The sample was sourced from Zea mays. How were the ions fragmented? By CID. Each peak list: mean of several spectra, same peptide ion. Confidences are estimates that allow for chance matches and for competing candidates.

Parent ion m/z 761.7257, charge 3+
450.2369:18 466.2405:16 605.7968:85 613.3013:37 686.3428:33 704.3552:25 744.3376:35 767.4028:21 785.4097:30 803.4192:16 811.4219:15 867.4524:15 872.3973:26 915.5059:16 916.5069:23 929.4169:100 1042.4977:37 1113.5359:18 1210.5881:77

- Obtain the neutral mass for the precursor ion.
  2282.155 Da, which is the difference m/z − 1.00728 multiplied by 3.

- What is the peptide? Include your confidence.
  1. MLTVTASVQAAPAIGQMYFQR (0.99)

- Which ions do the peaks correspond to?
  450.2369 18 y3
466.2405 16 ?
605.7968 85 y10(2+)
613.3013 37 y4
686.3428 33 b7-H2O
704.3552 25 b7
744.3376 35 y5
767.4028 21 ?
785.4097 30 b8-H2O
803.4192 16 b8
811.4219 15 ?
867.4524 15 ?
872.3973 26 y6
915.5059 16 ?
916.5069 23 ?
929.4169 100 y7
1042.4977 37 y8
1113.5359 18 y9
1210.5881 77 y10

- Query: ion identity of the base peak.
  At m/z 929.4169 the ion is y7, which denotes the last 7 residues (GQMYFQR), charge 1+.

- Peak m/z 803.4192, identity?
  The ion b8 accounts for m/z 803.4192: the first 8 residues (MLTVTASV), charge 1+.

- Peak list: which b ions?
  b7 and b8.